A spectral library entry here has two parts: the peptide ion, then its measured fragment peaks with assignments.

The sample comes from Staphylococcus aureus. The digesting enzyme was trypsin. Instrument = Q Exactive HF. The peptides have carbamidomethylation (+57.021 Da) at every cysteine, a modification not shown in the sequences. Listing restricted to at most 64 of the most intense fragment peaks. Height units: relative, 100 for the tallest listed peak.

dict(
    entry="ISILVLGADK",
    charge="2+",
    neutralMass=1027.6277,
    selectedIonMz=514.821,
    data=[(72.081, 4, "immonium V"), (84.045, 1), (84.081, 4, "immonium K-NH3"), (86.097, 100, "immonium L/I"), (101.071, 1), (104.053, 3), (110.072, 9), (116.071, 1), (120.081, 9), (129.102, 5, "y1-H2O"), (130.086, 3, "y1-NH3"), (132.102, 7), (136.076, 3), (143.118, 2), (147.113, 4, "y1"), (155.118, 2), (157.134, 72), (171.113, 2), (173.129, 22, "a2"), (175.119, 4), (183.113, 3, "b2-H2O"), (183.149, 1), (185.129, 95), (185.165, 2), (193.108, 3), (197.129, 2), (199.181, 3), (201.123, 56, "b2"), (211.144, 1), (215.139, 1), (217.134, 1), (219.134, 41), (225.196, 2), (227.139, 2), (227.175, 3), (229.118, 3), (234.145, 1), (251.151, 1), (253.191, 6), (254.150, 3), (260.197, 1), (269.107, 5), (272.160, 2), (280.202, 1), (296.197, 4, "b3-H2O"), (298.212, 12), (303.544, 1), (314.207, 12, "b3"), (319.111, 1), (322.133, 4), (324.192, 1), (332.218, 7), (340.143, 3), (340.223, 1), (342.202, 2), (357.177, 1, "int(LGAD)"), (367.234, 3), (385.244, 5), (390.197, 2, "y4"), (400.229, 1), (453.228, 4), (462.169, 9), (503.283, 2, "y5"), (602.353, 1, "y6")]
)
Confidence: very strong

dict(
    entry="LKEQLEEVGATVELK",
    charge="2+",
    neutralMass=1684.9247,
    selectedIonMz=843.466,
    data=[(120.081, 7), (129.066, 4, "int(GA)"), (129.103, 100, "y1-H2O"), (130.086, 12, "y1-NH3"), (147.113, 21, "y1"), (195.113, 6), (197.129, 5), (197.165, 5), (201.124, 7, "int(TV)"), (207.113, 5), (212.103, 5), (215.139, 5, "int(LE-CO)"), (225.160, 4, "b2-NH3"), (229.118, 5, "int(EV)"), (235.108, 7), (240.098, 8, "int(EQ-H2O)"), (240.134, 7, "int(KE-H2O)"), (242.186, 20, "b2"), (243.134, 6, "int(LE)"), (248.161, 10), (249.124, 6), (258.109, 10, "int(EQ)"), (258.145, 4, "int(KE)"), (259.093, 4, "int(EE)"), (260.197, 21, "y2"), (268.129, 6, "int(EVG-H2O)"), (286.140, 10, "int(EVG)"), (311.171, 7), (318.145, 21), (330.166, 4, "int(TVE)"), (336.155, 18), (353.182, 8, "int(EQL-H2O)"), (353.218, 8, "b3-H2O"), (354.165, 5, "int(LEE-H2O)"), (361.244, 6), (371.193, 6, "int(EQL)"), (371.230, 30, "b3"), (372.175, 5, "int(LEE)"), (389.240, 11, "y3"), (397.171, 4), (414.198, 5), (437.217, 4), (440.214, 7), (444.246, 7), (458.225, 5), (465.214, 18), (482.225, 4), (482.263, 5, "b4-NH3"), (483.222, 5), (488.309, 8, "y4"), (499.287, 5, "b4"), (539.283, 4), (589.356, 9, "y5"), (660.393, 5, "y6"), (717.415, 23, "y7"), (786.927, 4, "y14++"), (816.483, 12, "y8"), (945.526, 12, "y9"), (969.526, 4, "b8"), (1074.568, 16, "y10"), (1187.654, 12, "y11"), (1298.695, 5, "y12-NH3"), (1426.745, 4, "b13"), (1444.752, 9, "y13")]
)
Confidence: very strong

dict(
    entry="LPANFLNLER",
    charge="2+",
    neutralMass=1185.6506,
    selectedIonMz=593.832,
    data=[(84.045, 11, "immonium E-H2O"), (84.081, 12), (86.097, 100, "immonium L/I"), (87.056, 6, "immonium N"), (88.040, 8), (98.061, 6), (102.055, 9, "immonium E"), (110.072, 22), (120.081, 20, "immonium F"), (126.055, 6), (129.103, 13), (130.086, 7), (136.076, 14), (141.102, 79, "int(PA-CO)"), (147.113, 12), (155.118, 11), (158.093, 8, "y1-NH3"), (169.097, 66, "int(PA)"), (169.134, 6), (175.119, 59, "y1"), (183.113, 18), (183.149, 39, "a2"), (186.087, 10, "int(AN)"), (199.181, 7), (200.139, 53, "int(LN-CO)"), (201.123, 6), (211.108, 8), (211.144, 33, "b2"), (215.139, 6), (228.134, 23, "int(LN)"), (234.124, 11, "int(NF-CO)"), (262.119, 7, "int(NF)"), (264.171, 7, "b3-H2O"), (282.181, 7, "b3"), (283.140, 48, "int(PAN)"), (285.010, 10), (287.135, 6, "y2-NH3"), (304.162, 10, "y2"), (317.219, 8), (333.156, 9, "int(ANF)"), (357.176, 9, "int(NLE)"), (375.203, 10, "int(NFL)"), (399.188, 6), (402.214, 17), (417.246, 12, "y3"), (430.208, 12, "int(PANF)"), (432.246, 10), (514.262, 12, "y4-NH3"), (515.298, 6), (528.779, 9, "y9-NH3++"), (531.289, 45, "y4"), (537.291, 15, "y9++"), (545.330, 6), (644.372, 64, "y5"), (791.441, 48, "y6"), (832.479, 10), (888.459, 13, "y7-NH3"), (905.484, 89, "y7"), (916.452, 9), (959.495, 17, "y8-NH3"), (961.519, 8), (976.521, 98, "y8"), (987.492, 11), (1073.574, 25, "y9")]
)
Confidence: very strong

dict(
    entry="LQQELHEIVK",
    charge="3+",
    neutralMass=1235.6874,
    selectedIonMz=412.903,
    data=[(86.097, 100, "immonium L/I"), (101.071, 8, "immonium Q"), (102.055, 7, "immonium E"), (110.072, 30, "immonium H"), (120.081, 9), (128.082, 3), (129.066, 11), (129.102, 30, "y1-H2O"), (130.086, 38, "y1-NH3"), (131.118, 22), (136.076, 11), (146.092, 3), (147.113, 37, "y1"), (175.119, 5), (195.077, 5), (197.129, 3), (208.097, 6), (212.103, 6), (215.139, 5, "int(EL-CO)"), (225.124, 6, "b2-NH3"), (230.114, 3), (232.141, 3), (239.114, 4, "int(HE-CO)"), (240.098, 15), (241.082, 3), (242.150, 6, "b2"), (243.134, 3, "int(EL)"), (246.181, 12, "y2"), (249.098, 3, "int(HE-H2O)"), (251.150, 8, "int(LH)"), (267.109, 11, "int(HE)"), (296.197, 3), (309.653, 5), (313.187, 3, "y5++"), (352.113, 3), (352.198, 3, "b3-H2O"), (359.265, 6, "y3"), (362.182, 9, "int(ELH-H2O)"), (368.156, 3), (369.140, 7), (374.175, 10), (380.193, 20, "int(ELH)"), (402.246, 4), (463.230, 5), (479.261, 5, "int(HEIV)"), (481.239, 5, "b4-H2O"), (488.308, 6, "y4"), (489.767, 3, "y8-NH3++"), (491.224, 11), (493.277, 3, "int(LHEI)"), (509.235, 5, "int(ELHE)"), (591.289, 4), (592.279, 3), (618.300, 3), (619.284, 14), (620.269, 13), (625.367, 7, "y5"), (664.346, 3), (731.305, 3), (733.354, 5), (738.453, 3, "y6"), (747.341, 3), (748.327, 15), (861.411, 5, "b7-NH3")]
)
Confidence: very strong

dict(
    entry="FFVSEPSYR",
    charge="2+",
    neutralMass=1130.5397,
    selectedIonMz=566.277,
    data=[(84.045, 1, "immonium E-H2O"), (84.081, 2), (86.097, 6), (102.055, 2, "immonium E"), (103.055, 3), (110.072, 2), (112.087, 1, "immonium R-NH3"), (120.081, 100, "immonium F"), (129.102, 4), (136.076, 4, "immonium Y"), (147.113, 2), (157.097, 1, "int(PS-CO)"), (158.093, 2, "y1-NH3"), (167.082, 1, "int(PS-H2O)"), (169.097, 2, "int(VS-H2O)"), (175.119, 10, "y1"), (185.092, 3, "int(PS)"), (186.124, 2), (187.108, 2, "int(VS)"), (214.119, 1), (215.139, 1), (217.082, 2, "int(SE)"), (219.149, 5, "int(FV-CO)"), (223.108, 1, "int(SY-CO)"), (244.166, 4), (247.144, 1, "int(FV)"), (251.103, 1, "int(SY)"), (267.149, 50, "a2"), (270.108, 1), (278.150, 1), (295.144, 16, "b2"), (298.140, 1), (321.156, 3, "y2-NH3"), (330.145, 2, "int(PSY-H2O)"), (338.182, 2, "y2"), (348.155, 1, "int(PSY)"), (365.182, 2), (408.188, 2, "y3-NH3"), (425.214, 1, "y3"), (462.235, 2), (504.257, 1, "y4-H2O"), (505.240, 11, "y4-NH3"), (514.270, 1), (522.267, 34, "y4"), (633.299, 1, "y5-H2O"), (651.310, 3, "y5"), (720.331, 1, "y6-H2O"), (738.342, 24, "y6"), (819.400, 1, "y7-H2O"), (837.410, 21, "y7"), (984.480, 2, "y8")]
)
Confidence: very strong

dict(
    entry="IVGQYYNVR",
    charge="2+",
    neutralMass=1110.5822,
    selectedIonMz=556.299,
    data=[(84.045, 9, "immonium Q-NH3"), (84.081, 8), (86.097, 100, "immonium L/I"), (87.056, 3, "immonium N"), (101.071, 8, "immonium Q"), (102.055, 4), (104.053, 9), (110.072, 23), (120.081, 4), (129.066, 4), (129.102, 11), (130.086, 5), (136.076, 13, "immonium Y"), (147.113, 6), (156.077, 2), (158.093, 4, "y1-NH3"), (169.061, 3), (169.134, 2), (172.116, 6), (175.119, 17, "y1"), (185.165, 54, "a2"), (186.087, 8, "int(GQ)"), (186.124, 2, "int(NV-CO)"), (197.129, 5), (201.124, 9), (209.140, 2), (213.160, 11, "b2"), (214.119, 2, "int(NV)"), (215.139, 8), (216.098, 4), (217.137, 10), (225.124, 3), (235.083, 4), (244.093, 3), (244.166, 8), (252.109, 5), (257.161, 3, "y2-NH3"), (274.188, 2, "y2"), (278.114, 2, "int(YN)"), (284.173, 3), (285.156, 2, "int(VGQ)"), (288.203, 7), (349.151, 4, "int(GQY)"), (353.218, 3), (371.205, 3, "y3-NH3"), (375.134, 2), (388.230, 3, "y3"), (399.187, 4), (439.205, 3), (448.233, 4), (467.199, 4), (551.294, 8, "y4"), (566.266, 3), (577.277, 2), (659.348, 10), (714.357, 11, "y5"), (774.374, 3), (842.414, 2, "y6"), (882.410, 3, "y7-NH3"), (887.458, 6), (899.437, 29, "y7"), (986.524, 2), (987.531, 3), (998.506, 4, "y8")]
)
Confidence: very strong